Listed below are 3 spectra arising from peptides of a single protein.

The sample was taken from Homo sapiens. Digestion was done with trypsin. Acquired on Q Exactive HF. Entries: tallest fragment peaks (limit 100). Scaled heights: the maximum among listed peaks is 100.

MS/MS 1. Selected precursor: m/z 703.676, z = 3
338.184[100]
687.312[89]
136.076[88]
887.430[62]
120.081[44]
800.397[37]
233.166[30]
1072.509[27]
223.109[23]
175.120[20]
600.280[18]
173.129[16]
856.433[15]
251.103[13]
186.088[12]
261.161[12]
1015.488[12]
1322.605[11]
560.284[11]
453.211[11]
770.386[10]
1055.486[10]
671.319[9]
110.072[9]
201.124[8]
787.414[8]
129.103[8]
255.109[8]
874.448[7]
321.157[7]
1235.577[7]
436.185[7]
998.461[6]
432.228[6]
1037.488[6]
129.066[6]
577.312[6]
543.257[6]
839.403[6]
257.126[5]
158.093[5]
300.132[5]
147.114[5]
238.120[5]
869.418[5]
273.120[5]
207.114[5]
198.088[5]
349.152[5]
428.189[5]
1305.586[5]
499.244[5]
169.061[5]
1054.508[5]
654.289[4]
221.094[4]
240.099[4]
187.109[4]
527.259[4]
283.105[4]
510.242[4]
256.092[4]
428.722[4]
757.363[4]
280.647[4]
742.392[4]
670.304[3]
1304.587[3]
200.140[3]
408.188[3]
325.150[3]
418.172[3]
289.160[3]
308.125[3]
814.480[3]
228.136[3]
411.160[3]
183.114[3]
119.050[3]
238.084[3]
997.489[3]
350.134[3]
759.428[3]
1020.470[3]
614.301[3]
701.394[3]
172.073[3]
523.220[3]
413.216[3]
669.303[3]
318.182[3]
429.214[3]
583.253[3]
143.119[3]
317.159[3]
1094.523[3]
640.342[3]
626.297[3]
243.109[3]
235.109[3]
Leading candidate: FLGNQQVSYGQSLSFDYR (99%)
Fragment assignments: 175.120 y(1); 338.184 y(2); 453.211 y(3); 600.280 y(4); 687.312 y(5); 800.397 y(6); 887.430 y(7); 1015.488 y(8); 1072.509 y(9); 1235.577 y(10); 1322.605 y(11); 839.403 y(14) 2+; 261.161 b(2); 318.182 b(3); 432.228 b(4); 560.284 b(5); 787.414 b(7); 874.448 b(8); 1094.523 b(10); 158.093 y(1)-NH3; 321.157 y(2)-NH3; 436.185 y(3)-NH3; 583.253 y(4)-NH3; 669.303 y(5)-H2O; 869.418 y(7)-H2O; 998.461 y(8)-NH3; 499.244 y(8)-H2O 2+; 1054.508 y(9)-H2O; 1055.486 y(9)-NH3; 1304.587 y(11)-H2O; 1305.586 y(11)-NH3; 543.257 b(5)-NH3; 671.319 b(6)-NH3; 770.386 b(7)-NH3; 856.433 b(8)-H2O; 233.166 a(2); 172.073 int. GN; 173.129 int. SL-CO; 183.114 int. SL-H2O; 186.088 int. GQ; 187.109 int. VS; 200.140 int. QV-CO; 201.124 int. SL; 207.114 int. SF-CO; 221.094 int. YG; 223.109 int. SY-CO; 228.136 int. QV; 235.109 int. SF; 243.109 int. NQ; 251.103 int. SY; 255.109 int. GQS-H2O; 257.126 int. QQ; 273.120 int. GQS; 300.132 int. GNQ; 308.125 int. SYG; 349.152 int. YGQ; 350.134 int. SFD; 413.216 int. LGNQ; 428.189 int. GNQQ; 120.081 imm(F); 136.076 imm(Y)

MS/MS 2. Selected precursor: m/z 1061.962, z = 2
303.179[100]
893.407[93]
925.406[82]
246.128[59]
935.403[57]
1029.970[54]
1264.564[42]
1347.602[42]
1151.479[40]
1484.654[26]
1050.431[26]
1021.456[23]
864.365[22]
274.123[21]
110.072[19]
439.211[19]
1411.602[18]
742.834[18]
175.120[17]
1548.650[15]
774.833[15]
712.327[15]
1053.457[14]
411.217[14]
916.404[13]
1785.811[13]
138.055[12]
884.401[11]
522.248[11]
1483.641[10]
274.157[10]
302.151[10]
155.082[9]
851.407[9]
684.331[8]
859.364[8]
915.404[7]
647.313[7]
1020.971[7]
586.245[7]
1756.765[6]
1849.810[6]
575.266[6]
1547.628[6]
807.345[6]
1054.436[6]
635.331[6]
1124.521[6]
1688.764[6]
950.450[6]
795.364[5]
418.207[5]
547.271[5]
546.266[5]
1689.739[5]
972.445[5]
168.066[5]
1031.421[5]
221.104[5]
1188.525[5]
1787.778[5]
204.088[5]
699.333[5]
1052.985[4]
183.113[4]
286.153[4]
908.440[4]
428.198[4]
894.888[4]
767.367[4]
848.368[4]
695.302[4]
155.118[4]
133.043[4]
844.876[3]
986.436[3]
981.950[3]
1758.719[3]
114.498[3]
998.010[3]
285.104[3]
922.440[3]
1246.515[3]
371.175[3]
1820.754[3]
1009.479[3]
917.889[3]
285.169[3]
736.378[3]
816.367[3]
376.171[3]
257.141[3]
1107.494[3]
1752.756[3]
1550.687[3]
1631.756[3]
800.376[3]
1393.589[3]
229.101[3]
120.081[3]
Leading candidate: C(+57.02)LPGFHM(+15.99)LTDAGC(+57.02)TQDQR (99%)
Fragment assignments: 175.120 y(1); 303.179 y(2); 418.207 y(3); 546.266 y(4); 647.313 y(5); 807.345 y(6); 864.365 y(7); 935.403 y(8); 1050.431 y(9); 1151.479 y(10); 1264.564 y(11); 1411.602 y(12); 1548.650 y(13); 774.833 y(13) 2+; 848.368 y(14) 2+; 1752.756 y(15); 1849.810 y(16); 925.406 y(16) 2+; 981.950 y(17) 2+; 274.123 b(2); 371.175 b(3); 428.198 b(4); 575.266 b(5); 712.327 b(6); 859.364 b(7); 972.445 b(8); 1188.525 b(10); 1820.754 b(16); 285.169 y(2)-H2O; 286.153 y(2)-NH3; 1347.602 y(12)-CH4SO; 1393.589 y(12)-H2O; 1484.654 y(13)-CH4SO; 742.834 y(13)-CH4SO 2+; 816.367 y(14)-CH4SO 2+; 1785.811 y(16)-CH4SO; 893.407 y(16)-CH4SO 2+; 916.404 y(16)-H2O 2+; 795.364 b(7)-CH4SO; 1124.521 b(10)-CH4SO; 133.043 a(1); 246.128 a(2); 547.271 a(5); 684.331 a(6); 1029.970 p-CH4SO 2+; 1053.457 p-NH3 2+; 155.082 int. PG; 285.104 int. HM(+15.99); 302.151 int. PGF; 439.211 int. PGFH; 586.245 int. PGFHM(+15.99); 699.333 int. PGFHM(+15.99)L; 110.072 imm(H); 120.081 imm(F)

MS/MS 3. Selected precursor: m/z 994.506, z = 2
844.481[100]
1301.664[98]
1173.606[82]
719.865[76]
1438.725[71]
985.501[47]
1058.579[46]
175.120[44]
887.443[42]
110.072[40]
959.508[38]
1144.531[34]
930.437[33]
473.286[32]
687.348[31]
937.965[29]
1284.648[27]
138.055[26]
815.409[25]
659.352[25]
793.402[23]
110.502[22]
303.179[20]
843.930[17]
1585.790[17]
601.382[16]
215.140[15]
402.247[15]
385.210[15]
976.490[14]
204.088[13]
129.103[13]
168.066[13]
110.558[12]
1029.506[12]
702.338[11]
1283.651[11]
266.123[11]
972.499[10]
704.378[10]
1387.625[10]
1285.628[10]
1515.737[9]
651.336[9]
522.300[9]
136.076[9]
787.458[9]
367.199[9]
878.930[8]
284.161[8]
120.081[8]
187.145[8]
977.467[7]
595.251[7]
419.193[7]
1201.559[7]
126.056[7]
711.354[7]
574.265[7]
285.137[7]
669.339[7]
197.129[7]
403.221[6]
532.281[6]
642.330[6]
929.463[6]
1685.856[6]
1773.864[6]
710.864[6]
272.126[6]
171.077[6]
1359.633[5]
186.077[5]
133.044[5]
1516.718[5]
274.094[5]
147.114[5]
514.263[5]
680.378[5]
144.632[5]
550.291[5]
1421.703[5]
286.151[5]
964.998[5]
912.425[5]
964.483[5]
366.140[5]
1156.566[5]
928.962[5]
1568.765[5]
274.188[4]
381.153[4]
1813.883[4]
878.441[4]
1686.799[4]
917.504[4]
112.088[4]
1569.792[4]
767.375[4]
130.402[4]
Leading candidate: ITSTFHQDVDGWKAVQR (99%)
Fragment assignments: 175.120 y(1); 303.179 y(2); 402.247 y(3); 473.286 y(4); 601.382 y(5); 787.458 y(6); 844.481 y(7); 959.508 y(8); 1058.579 y(9); 1173.606 y(10); 1301.664 y(11); 651.336 y(11) 2+; 1438.725 y(12); 719.865 y(12) 2+; 1585.790 y(13); 793.402 y(13) 2+; 843.930 y(14) 2+; 1773.864 y(15); 887.443 y(15) 2+; 937.965 y(16) 2+; 215.140 b(2); 403.221 b(4); 550.291 b(5); 687.348 b(6); 815.409 b(7); 930.437 b(8); 1029.506 b(9); 1144.531 b(10); 1201.559 b(11); 1387.625 b(12); 1515.737 b(13); 1813.883 b(16); 286.151 y(2)-NH3; 1283.651 y(11)-H2O; 1284.648 y(11)-NH3; 642.330 y(11)-H2O 2+; 1421.703 y(12)-NH3; 710.864 y(12)-H2O 2+; 711.354 y(12)-NH3 2+; 878.441 y(15)-H2O 2+; 878.930 y(15)-NH3 2+; 928.962 y(16)-H2O 2+; 197.129 b(2)-H2O; 284.161 b(3)-H2O; 385.210 b(4)-H2O; 532.281 b(5)-H2O; 669.339 b(6)-H2O; 912.425 b(8)-H2O; 1568.765 b(14)-H2O; 187.145 a(2); 659.352 a(6); 1359.633 a(12); 985.501 p-H2O 2+; 266.123 int. HQ; 272.126 int. VDG; 285.137 int. FH; 381.153 int. HQD; 110.072 imm(H); 112.088 imm(R-NH3); 120.081 imm(F); 929.463 y(16)-H2O 2+ iso1

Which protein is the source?
Laminin subunit gamma-2 (LAMC2, Q13753).

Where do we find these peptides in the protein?
CLPGFHMLTDAGCTQDQR (116-133), ITSTFHQDVDGWKAVQR (207-223), FLGNQQVSYGQSLSFDYR (257-274).

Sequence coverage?
Coverage = 53/1193 residues = 4%.